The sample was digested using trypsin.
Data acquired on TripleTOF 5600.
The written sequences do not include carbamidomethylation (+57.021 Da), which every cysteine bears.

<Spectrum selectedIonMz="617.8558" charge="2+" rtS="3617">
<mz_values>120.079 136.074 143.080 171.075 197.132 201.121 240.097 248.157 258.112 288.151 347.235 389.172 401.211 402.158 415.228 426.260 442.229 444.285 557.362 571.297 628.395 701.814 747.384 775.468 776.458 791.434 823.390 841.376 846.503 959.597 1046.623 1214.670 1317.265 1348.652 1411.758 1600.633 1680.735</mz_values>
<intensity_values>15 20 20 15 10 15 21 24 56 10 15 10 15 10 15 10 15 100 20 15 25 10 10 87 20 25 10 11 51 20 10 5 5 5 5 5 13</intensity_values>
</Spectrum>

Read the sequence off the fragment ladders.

Since the precursor at m/z 617.8558 has charge 2+, its neutral mass is 1233.697 Da.

Series: y; read from: C-terminus; start: water plus a proton (19.018):
y2 248.157: +229.139 = possibly K + T (order not shown)
y3 347.235: +99.078 = V
y4 444.285: +97.050 = P
y5 557.362: +113.077 = L/I
y6 628.395: +71.033 = A
y7 775.468: +147.073 = F
y8 846.503: +71.035 = A
y9 959.597: +113.094 = L/I
y10 1046.623: +87.026 = S
Delta (MH+ - last y): 188.08 = possibly G + M, or S + T (order not shown)

Combined: <gap 188.08>SLAFALPV<gap 229.139>. These steps give only the mass of each gap. Each L may be isoleucine.

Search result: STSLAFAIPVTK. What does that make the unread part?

ST accounts for the 188.08 gap (calc. 188.080).
TK accounts for the 229.139 gap (calc. 229.143).
The whole peptide comes to 1233.697 Da, against 1233.697 measured.

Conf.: confident
Annotation: 248.157: y2; 347.235: y3; 444.285: y4; 557.362: y5; 628.395: y6; 775.468: y7; 846.503: y8; 959.597: y9; 1046.623: y10; 791.434: b8; 171.075: b2-H2O; 258.112: b3-H2O; 442.229: b5-H2O; 201.121: int. SL; 120.079: immonium F